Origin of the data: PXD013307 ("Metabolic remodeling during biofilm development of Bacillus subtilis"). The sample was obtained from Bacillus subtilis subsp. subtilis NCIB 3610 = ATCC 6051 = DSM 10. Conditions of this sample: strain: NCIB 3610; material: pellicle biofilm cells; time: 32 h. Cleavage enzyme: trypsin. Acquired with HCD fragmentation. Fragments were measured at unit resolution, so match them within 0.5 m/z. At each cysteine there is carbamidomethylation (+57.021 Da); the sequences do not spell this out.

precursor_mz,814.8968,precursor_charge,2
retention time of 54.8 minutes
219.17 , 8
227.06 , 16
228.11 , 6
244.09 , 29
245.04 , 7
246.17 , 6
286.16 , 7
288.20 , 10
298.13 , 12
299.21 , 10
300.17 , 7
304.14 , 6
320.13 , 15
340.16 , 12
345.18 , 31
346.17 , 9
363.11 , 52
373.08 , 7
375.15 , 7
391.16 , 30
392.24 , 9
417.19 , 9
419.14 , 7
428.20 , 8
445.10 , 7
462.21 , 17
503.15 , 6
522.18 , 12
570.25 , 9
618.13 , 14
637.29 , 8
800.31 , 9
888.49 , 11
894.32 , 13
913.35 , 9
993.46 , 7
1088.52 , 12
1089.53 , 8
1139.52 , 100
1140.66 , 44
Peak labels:
mz,ion
375.15,y(3)
522.18,y(4)
637.29,y(5)
800.31,y(6)
913.35,y(7)
1139.52,y(9)
244.09,b(3)
391.16,b(4)
373.08,b(4)-18
363.11,a(4)
462.21,a(5)
570.25,y(9)(2+) or b(6)-17
392.24,b(4) isotope
1140.66,y(9) isotope
Ranking:
1) ADGFVPELYDFEVK 99%
PTMs: none
Molecular formula: C77H109N15O24
Matched intensity: 56%
Cleavages seen: 8 of 13
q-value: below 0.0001
From protein: Teichoic acid poly(glycerol phosphate) polymerase (tagF, P13485)
Protein positions: 236-249
Neutral mass: 1627.779 Da
Residues whose order the peaks leave open: A1-G3, P6-E7, E12-K14